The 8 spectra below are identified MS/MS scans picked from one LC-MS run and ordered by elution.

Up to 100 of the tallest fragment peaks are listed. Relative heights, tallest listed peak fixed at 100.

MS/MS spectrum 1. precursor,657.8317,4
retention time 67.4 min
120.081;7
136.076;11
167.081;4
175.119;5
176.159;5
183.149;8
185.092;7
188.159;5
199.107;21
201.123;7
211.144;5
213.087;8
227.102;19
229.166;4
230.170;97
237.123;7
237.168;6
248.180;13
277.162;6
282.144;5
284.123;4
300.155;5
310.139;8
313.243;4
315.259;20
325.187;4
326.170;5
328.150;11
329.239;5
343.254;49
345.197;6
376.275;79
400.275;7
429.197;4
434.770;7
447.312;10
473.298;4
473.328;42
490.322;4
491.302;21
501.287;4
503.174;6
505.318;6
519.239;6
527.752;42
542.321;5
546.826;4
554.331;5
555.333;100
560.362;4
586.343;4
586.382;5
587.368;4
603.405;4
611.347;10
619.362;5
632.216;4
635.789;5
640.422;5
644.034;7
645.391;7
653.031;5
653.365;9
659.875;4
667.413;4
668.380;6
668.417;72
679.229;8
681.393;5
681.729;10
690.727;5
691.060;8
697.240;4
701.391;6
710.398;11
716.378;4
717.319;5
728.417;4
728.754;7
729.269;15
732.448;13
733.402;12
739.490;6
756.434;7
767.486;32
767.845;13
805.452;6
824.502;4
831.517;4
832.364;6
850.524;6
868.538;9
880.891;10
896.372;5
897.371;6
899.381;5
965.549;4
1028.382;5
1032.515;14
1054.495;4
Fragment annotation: y1 +K(tmt) (376.275), y2 +D (491.302), y3 +Q (619.362), y4 +N (733.402), y7 +PSD (1032.515), y9(2+) +TD(na) (635.789), y10(2+) +Y (717.319), y11(2+) +T (767.845), y12(2+) +E (832.364), y13(2+) +P (880.891), b1 +(tmt)-L (343.254), b3 +PD (555.333), b4 +L (668.417), b5 +V (767.486), b6 +T (868.538), y4-NH3 (716.378), b6-H2O (850.524), a1 (315.259), a4 (640.422), a5 (739.490), int(PS-H2O) (167.081), int(PS) (185.092), int(TP) (199.107), int(VT) (201.123), int(PD) (213.087), int(PE) (227.102), int(TPE-H2O) (310.139), int(PDL) (326.170), int(TPE) (328.150), int(TPET) (429.197), int(TYTD(na)) (503.174), int(PETYTD(na)) (729.269), Y immonium (136.076), intact tag (230.170)
Top hit: (tmt)-LPDLVTPETYTDPSDNQDK(tmt), carrying a sodium ion in place of a proton (+21.982 Da) at an undetermined site 0.90
Protein match: Hemocyanin type 1 (A0A7R6RYX0)

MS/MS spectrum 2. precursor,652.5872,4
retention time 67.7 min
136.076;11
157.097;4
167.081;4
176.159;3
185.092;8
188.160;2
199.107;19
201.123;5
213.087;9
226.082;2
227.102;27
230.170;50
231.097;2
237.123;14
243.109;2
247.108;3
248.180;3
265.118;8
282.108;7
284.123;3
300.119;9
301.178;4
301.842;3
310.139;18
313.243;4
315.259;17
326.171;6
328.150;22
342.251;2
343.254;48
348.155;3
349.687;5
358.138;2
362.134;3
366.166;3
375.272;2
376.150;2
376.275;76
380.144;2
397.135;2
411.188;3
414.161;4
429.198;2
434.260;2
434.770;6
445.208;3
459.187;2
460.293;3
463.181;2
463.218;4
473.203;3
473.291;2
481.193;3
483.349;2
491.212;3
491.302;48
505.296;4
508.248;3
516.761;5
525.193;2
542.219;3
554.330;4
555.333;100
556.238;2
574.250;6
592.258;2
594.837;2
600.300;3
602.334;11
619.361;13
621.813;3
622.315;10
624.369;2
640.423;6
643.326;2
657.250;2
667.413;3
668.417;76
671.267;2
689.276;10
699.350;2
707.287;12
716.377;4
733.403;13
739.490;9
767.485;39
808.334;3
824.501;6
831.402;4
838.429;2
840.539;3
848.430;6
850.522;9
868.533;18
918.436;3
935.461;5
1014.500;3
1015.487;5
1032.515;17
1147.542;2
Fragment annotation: y1 +K(tmt) (376.275), y2 +D (491.302), y3 +Q (619.361), y4 +N (733.403), y5 +D (848.430), y6 +S (935.461), y7 +P (1032.515), y7(2+) (516.761), y8 +D (1147.542), b1 +(tmt)-L (343.254), b3 +PD (555.333), b4 +L (668.417), b5 +V (767.485), b6 +T (868.533), y2-H2O (473.291), y3-NH3 (602.334), y3-H2O(2+) (301.178), y4-NH3 (716.377), y5-NH3 (831.402), y6-NH3 (918.436), y7-H2O (1014.500), y7-NH3 (1015.487), y7-NH3(2+) (508.248), b6-H2O (850.522), a1 (315.259), a4 (640.423), a5 (739.490), a6 (840.539), int(PS-CO) (157.097), int(PS-H2O) (167.081), int(PS) (185.092), int(TP) (199.107), int(VT) (201.123), int(PD) (213.087), int(PE) (227.102), int(ET) (231.097), int(TY-CO) (237.123), int(NQ) (243.109), int(TY-H2O) (247.108), int(TY) (265.118), int(DPS-H2O) (282.108), int(DPS) (300.119), int(TPE-H2O) (310.139), int(PDL) (326.171), int(TPE) (328.150), int(TYT-H2O) (348.155), int(DNQ) (358.138), int(YTD-H2O) (362.134), int(TYT) (366.166), int(YTD) (380.144), int(PSDN) (414.161), int(TPET) (429.198), int(TYTD) (481.193), int(PETY) (491.212), int(PSDNQ) (542.219), int(PETYT) (592.258), int(PSDNQD) (657.250), int(PETYTD) (707.287), Y immonium (136.076), intact tag (230.170)
Top hit: (tmt)-LPDLVTPETYTDPSDNQDK(tmt) as its M+1 isotope 0.99
Molecular formula: C108[13C]8H182N24[15N]2O41
Protein match: Hemocyanin type 1 (A0A7R6RYX0)

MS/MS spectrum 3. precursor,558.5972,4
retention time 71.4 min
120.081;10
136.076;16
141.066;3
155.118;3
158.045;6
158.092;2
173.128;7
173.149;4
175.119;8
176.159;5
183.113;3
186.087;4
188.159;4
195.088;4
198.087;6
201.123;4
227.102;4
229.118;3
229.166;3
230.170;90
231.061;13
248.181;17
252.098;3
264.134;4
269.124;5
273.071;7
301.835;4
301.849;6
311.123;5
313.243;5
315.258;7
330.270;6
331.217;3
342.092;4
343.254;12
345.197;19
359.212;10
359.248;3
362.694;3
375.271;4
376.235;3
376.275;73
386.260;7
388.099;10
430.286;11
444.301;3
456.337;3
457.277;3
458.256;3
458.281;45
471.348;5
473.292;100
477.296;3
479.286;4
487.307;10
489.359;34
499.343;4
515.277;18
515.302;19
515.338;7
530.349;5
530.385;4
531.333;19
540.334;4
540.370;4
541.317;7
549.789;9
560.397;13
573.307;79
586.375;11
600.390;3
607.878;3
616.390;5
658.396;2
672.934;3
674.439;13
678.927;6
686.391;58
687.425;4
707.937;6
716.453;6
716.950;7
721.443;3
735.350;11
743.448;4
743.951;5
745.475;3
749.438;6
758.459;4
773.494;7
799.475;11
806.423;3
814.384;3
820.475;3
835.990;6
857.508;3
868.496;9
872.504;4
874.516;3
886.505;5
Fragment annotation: y1 +K(tmt) (376.275), y2 +I (489.359), y3 +A (560.397), y4 +N (674.439), y5 +A (745.475), y6 +E (874.516), y7(2+) +K(tmt) (616.390), y8(2+) +L (672.934), y9(2+) +S (716.453), b1 +(tmt)-E (359.212), b2 +V (458.281), b3 +D (573.307), b4 +L (686.391), b5 +L (799.475), b6 +S (886.505), b8(2+) +LK(tmt) (678.927), b9(2+) +E (743.448), b11(2+) +AN (835.990), y1-NH3 (359.248), y2-H2O (471.348), y7-NH3(2+) (607.878), y9-NH3(2+) (707.937), b6-H2O (868.496), a1 (331.217), a2 (430.286), a4 (658.396), int(LK(tmt)E) (600.390), int(SLK(tmt)E) (687.425), intact tag (230.170), y9(2+) 13C (716.950), b9(2+) 13C (743.951)
Top hit: (tmt)-EVDLLSLK(tmt)EANAIK(tmt) as its M+1 isotope 0.99
Molecular formula: C92[13C]12H179N20[15N]3O29
Protein match: Hemocyanin type 1 (A0A7R6RYX0)

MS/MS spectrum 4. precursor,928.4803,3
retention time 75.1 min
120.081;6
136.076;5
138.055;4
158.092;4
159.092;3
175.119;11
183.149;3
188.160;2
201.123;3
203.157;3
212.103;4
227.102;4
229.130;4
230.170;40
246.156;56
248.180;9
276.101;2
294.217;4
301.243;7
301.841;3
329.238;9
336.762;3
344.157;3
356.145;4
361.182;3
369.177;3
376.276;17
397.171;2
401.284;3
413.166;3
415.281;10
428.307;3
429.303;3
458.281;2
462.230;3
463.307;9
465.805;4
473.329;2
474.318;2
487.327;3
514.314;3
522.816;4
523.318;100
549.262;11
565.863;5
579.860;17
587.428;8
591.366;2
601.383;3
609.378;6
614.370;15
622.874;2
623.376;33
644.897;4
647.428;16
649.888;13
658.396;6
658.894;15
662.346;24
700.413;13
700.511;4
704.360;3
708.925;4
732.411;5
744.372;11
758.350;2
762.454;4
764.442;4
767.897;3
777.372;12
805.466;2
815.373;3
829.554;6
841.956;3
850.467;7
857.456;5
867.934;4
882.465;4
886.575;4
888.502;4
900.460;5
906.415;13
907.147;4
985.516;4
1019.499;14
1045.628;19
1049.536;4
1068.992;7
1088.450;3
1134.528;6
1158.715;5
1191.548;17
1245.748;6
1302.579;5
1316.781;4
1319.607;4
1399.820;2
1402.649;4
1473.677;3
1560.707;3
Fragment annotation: y1 +K(tmt) (376.276), y2 +S (463.307), y4 +AL (647.428), y5 +N(deam) (762.454), b1 +(tmt)-V (329.238), b2 +V (428.307), b4 +TE (658.396), b5 +F (805.466), b7 +ED (1049.536), b17(2+) (1068.992), a1 (301.243), F immonium (120.081), intact tag (230.170)
Top hit: (tmt)-VVTEFEDAEERAESAEN(deam)ALSK(tmt) 0.85
Molecular formula: C113[13C]8H193N27[15N]2O45
Protein match: Myosin heavy chain (D2DS60)

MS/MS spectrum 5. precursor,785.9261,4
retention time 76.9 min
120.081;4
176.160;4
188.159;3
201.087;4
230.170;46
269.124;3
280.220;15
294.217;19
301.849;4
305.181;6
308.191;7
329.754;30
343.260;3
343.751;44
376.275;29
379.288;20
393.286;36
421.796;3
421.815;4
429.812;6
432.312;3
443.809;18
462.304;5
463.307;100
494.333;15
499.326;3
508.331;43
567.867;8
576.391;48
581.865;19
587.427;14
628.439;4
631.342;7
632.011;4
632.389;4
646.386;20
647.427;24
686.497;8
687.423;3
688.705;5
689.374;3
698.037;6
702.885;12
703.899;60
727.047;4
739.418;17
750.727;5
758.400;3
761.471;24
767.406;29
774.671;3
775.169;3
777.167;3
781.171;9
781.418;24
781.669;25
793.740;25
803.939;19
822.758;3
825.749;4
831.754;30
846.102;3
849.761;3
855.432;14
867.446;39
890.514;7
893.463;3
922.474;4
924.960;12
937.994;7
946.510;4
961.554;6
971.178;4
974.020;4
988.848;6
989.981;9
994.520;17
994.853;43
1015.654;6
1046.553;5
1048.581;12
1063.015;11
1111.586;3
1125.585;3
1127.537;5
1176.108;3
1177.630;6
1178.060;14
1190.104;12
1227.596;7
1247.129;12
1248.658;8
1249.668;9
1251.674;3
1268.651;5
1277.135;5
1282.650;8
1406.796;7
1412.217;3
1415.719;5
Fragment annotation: y1 +K(tmt) (376.275), y2 +S (463.307), y3 +L (576.391), y4 +A (647.427), y5 +N (761.471), y6 +E (890.514), y7 +A (961.554), y8 +S (1048.581), y9 +E (1177.630), y10 +A (1248.658), y11(2+) +R (702.885), y12(2+) +E (767.406), y14(2+) +AE (867.446), y15(2+) +D (924.960), y17(2+) +FE (1063.015), y18(2+) +E (1127.537), y19(2+) +T (1178.060), y20(2+) +V (1227.596), y21(2+) +V (1277.135), b1 +(tmt)-K(tmt) (587.427), b1(2+) (294.217), b2 +V (686.497), b2(2+) (343.751), b3(2+) +V (393.286), b4(2+) +T (443.809), b5 +E (1015.654), b5(2+) (508.331), b6(2+) +F (581.865), b7(2+) +E (646.386), b8 +D (1406.796), b8(2+) (703.899), b9(2+) +A (739.418), b10(2+) +E (803.939), b12(2+) +ER (946.510), b12(3+) (631.342), b14(2+) +AE (1046.553), b14(3+) (698.037), b15(3+) +S (727.047), b16(2+) +A (1125.585), b16(3+) (750.727), b17(2+) +E (1190.104), b17(3+) (793.740), b18(2+) +N (1247.129), b18(3+) (831.754), b19(2+) +A (1282.650), b19(3+) (855.432), y12-H2O(2+) (758.400), b5-H2O(2+) (499.326), b12-NH3(2+) (937.994), precursor-H2O(4+) (781.171), precursor-NH3(4+) (781.418), int(AE) (201.087), F immonium (120.081), intact tag (230.170), precursor-NH3(4+) 13C (781.669), y10 13C (1249.668)
Top hit: (tmt)-K(tmt)VVTEFEDAEERAESAENALSK(tmt) as its M+1 isotope 0.99
Molecular formula: C127[13C]12H226N31[15N]3O47
Protein match: Myosin heavy chain (D2DS60)

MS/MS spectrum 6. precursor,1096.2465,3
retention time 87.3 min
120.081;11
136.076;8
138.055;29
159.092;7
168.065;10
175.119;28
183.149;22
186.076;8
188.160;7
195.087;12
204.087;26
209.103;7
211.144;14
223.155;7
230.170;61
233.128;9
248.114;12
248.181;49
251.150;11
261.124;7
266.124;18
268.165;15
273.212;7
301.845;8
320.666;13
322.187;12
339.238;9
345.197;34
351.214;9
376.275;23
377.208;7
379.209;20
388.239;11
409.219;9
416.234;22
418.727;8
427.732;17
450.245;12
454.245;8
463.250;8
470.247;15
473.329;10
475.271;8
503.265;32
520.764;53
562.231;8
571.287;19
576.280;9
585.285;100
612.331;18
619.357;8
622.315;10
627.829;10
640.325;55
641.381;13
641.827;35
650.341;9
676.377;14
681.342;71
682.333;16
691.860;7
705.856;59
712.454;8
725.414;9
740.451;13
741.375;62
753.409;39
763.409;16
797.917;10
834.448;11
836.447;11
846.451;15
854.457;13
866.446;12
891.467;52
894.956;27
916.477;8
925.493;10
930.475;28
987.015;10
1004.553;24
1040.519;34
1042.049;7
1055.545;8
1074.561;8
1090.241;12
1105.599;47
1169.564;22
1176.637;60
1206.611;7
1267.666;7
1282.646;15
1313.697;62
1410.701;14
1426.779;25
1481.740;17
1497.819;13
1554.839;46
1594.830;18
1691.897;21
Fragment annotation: y1 +R (175.119), y2 +F (322.187), y3 +S (409.219), y5 +PL (619.357), y6 +G (676.377), y7 +S (763.409), y8 +A (834.448), y9 +G (891.467), y10 +I (1004.553), b1 +(tmt)-D (345.197), b2 +A (416.234), b3 +S (503.265), b4 +H (640.325), b4(2+) (320.666), b5 +L (753.409), b5(2+) (377.208), b6 +T (854.457), b6(2+) (427.732), b7 +A (925.493), b7(2+) (463.250), b8 +D (1040.519), b8(2+) (520.764), b9 +E (1169.564), b9(2+) (585.285), b10 +I (1282.646), b10(2+) (641.827), b11 +Q (1410.701), b11(2+) (705.856), b12 +A (1481.740), b12(2+) (741.375), b13 +L (1594.830), b13(2+) (797.917), b14(2+) +H (866.446), b15(2+) +G (894.956), b16(2+) +A (930.475), b17(2+) +L (987.015), b18(2+) +H (1055.545), y26-H2O(2+) (1313.697), b4-H2O (622.315), b6-H2O (836.447), b6-H2O(2+) (418.727), b7-H2O(2+) (454.245), b9-H2O(2+) (576.280), a2 (388.239), a3 (475.271), a4 (612.331), a5 (725.414), int(PL-CO) (183.149), int(HG) (195.087), int(HA) (209.103), int(PL) (211.144), int(HL-CO) (223.155), int(HL) (251.150), int(HGA) (266.124), int(GPL) (268.165), int(ALHG) (379.209), int(QALH) (450.245), F immonium (120.081), intact tag (230.170)
Top hit: (tmt)-DASHLTADEIQALHGALHAVIGASGPLSFR as its M+3 isotope 0.90
Molecular formula: C142[13C]4H232N41[15N]O44
Protein match: Hemocyanin type 1 (A0A7R6RYX0)

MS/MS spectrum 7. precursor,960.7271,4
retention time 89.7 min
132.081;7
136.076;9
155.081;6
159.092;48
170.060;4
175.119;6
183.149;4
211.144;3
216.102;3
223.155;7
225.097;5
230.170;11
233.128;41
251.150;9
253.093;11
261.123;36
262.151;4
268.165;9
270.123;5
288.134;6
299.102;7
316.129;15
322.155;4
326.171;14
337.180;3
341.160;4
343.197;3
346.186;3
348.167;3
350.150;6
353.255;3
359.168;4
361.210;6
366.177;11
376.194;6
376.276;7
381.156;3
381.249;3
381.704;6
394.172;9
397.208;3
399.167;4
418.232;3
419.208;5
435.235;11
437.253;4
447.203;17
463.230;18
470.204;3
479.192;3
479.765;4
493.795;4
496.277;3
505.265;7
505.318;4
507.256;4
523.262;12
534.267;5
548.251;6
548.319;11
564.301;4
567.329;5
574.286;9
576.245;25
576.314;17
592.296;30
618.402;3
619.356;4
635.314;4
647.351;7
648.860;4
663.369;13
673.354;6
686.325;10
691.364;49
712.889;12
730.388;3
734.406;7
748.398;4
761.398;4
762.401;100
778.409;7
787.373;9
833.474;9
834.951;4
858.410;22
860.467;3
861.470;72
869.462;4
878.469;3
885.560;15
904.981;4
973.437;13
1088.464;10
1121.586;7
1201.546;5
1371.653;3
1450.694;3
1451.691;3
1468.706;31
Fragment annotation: y1 +R (175.119), y2 +S (262.151), y3 +N (376.194), y4 +F (523.262), y5 +Y (686.325), y6 +T (787.373), y7 +A (858.410), y8 +D (973.437), y9 +D (1088.464), y10 +I (1201.546), y12 +GL (1371.653), y13 +P (1468.706), b1 +(tmt)-M (361.210), b2 +G (418.232), b3 +S (505.265), b4 +S (592.296), b5 +V (691.364), b6 +A (762.401), b7 +V (861.470), b9 +PY (1121.586), y3-NH3 (359.168), y13-H2O (1450.694), y13-NH3 (1451.691), b4-H2O (574.286), b5-H2O (673.354), a4 (564.301), a5 (663.369), a6 (734.406), a7 (833.474), int(PG) (155.081), int(PI-CO) (183.149), int(PI) (211.144), int(HL-CO) (223.155), int(DH-CO) (225.097), int(PY-CO) (233.128), int(HL) (251.150), int(DH) (253.093), int(PY) (261.123), int(AVP) (268.165), int(WT-H2O) (270.123), int(WT) (288.134), int(WE) (316.129), int(YW-CO) (322.155), int(PID) (326.171), int(YW) (350.150), int(IDH) (366.177), int(LPGL) (381.249), int(APID) (397.208), int(PYW) (447.203), int(PIDH) (463.230), int(YWE) (479.192), int(PGLID) (496.277), int(PYWE) (576.245), int(PIDHL) (576.314), Y immonium (136.076), W immonium (159.092), intact tag (230.170)
Top hit: (tmt)-MGSSVAVPYWEWTAPIDHLPGLIDDATYFNSR as its M+2 isotope 0.99
Molecular formula: C174[13C]4H258N41[15N]O51S
Protein match: Hemocyanin type 1 (A0A7R6RYX0)

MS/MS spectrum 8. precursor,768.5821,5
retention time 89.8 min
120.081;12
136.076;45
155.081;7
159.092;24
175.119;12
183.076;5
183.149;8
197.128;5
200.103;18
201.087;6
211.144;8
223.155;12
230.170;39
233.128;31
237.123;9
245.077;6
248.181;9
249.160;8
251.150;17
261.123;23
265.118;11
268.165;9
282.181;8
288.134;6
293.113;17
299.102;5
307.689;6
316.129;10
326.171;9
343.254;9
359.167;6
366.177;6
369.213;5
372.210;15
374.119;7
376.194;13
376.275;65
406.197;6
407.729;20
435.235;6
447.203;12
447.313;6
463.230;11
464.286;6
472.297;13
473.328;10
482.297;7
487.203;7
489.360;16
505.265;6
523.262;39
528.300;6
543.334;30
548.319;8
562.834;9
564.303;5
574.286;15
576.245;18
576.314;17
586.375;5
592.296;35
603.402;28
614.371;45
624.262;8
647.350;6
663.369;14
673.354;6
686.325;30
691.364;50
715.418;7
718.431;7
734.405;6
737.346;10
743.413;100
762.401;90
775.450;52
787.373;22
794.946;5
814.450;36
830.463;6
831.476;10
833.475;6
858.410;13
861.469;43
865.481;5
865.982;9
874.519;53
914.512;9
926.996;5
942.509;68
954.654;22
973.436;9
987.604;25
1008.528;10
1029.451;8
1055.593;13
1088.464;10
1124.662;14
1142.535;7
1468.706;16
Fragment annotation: y1 +R (175.119), y3 +NS (376.194), y4 +F (523.262), y5 +Y (686.325), y6 +T (787.373), y7 +A (858.410), y8 +D (973.436), y9 +D (1088.464), y13 (1468.706), b3 +(tmt)-MGS (505.265), b4 +S (592.296), b5 +V (691.364), b6 +A (762.401), b7 +V (861.469), y3-NH3 (359.167), b4-H2O (574.286), b5-H2O (673.354), a4 (564.303), a5 (663.369), a6 (734.405), a7 (833.475), int(AVP) (268.165), int(API) (282.181), int(PID) (326.171), int(IDH) (366.177), int(PYW) (447.203), int(PIDH) (463.230), int(PYWE) (576.245), int(PIDHL) (576.314), F immonium (120.081), Y immonium (136.076), W immonium (159.092), intact tag (230.170)
Top hit: (tmt)-MGSSVAVPYWEWTAPIDHLPGLIDDATYFNSR as its M+1 isotope 0.90
Molecular formula: C174[13C]4H258N41[15N]O51S
Protein match: Hemocyanin type 1 (A0A7R6RYX0)

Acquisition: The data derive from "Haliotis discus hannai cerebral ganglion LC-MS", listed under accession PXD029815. This sample is of Haliotis discus hannai origin. Recorded for this sample: run type: fraction series; material: cerebral ganglion; time of day: 00:00 (group D) and 12:00 (group L) mixed in TMT set. The proteins were cleaved with trypsin. Instrument used: LTQ FT. Fragmentation used: HCD.